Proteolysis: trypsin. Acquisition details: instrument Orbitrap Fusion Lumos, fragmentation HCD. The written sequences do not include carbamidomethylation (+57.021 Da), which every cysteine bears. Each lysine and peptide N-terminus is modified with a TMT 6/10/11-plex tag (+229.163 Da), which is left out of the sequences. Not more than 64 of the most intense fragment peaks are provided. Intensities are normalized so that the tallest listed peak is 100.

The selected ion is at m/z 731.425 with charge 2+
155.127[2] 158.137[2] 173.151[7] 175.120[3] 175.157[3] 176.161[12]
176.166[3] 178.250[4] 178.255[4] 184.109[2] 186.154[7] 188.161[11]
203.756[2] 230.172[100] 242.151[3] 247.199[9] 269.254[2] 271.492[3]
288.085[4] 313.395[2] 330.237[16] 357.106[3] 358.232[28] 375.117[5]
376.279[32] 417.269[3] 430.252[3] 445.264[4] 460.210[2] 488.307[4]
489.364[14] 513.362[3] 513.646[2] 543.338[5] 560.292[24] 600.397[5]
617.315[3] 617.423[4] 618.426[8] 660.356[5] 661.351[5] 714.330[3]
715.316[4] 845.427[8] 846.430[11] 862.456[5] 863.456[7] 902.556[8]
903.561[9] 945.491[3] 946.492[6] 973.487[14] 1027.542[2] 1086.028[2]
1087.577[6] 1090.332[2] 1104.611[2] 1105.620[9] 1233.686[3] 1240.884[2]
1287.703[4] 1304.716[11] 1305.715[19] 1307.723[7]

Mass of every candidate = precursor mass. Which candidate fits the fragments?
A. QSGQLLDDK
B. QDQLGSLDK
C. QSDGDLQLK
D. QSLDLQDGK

QSDGDLQLK, labeled C. Matching the b and y ions to the spectrum gives 4 for A, 3 for B, 11 for C and 4 for D.

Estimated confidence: very strong
Ions assigned:
intact tag 230.17
y1 376.28
b1 358.23
b3 560.29
a1 330.24
y2 489.36
b7 973.49
b6 845.43
y6 902.56
y3-NH3 600.40
int. SDGD 375.12
b2 445.26
int. DGD 288.09
b5-NH3 715.32
y3 617.42
a2 417.27
b5-H2O 714.33
a7 945.49
b4 617.32
y8 1104.61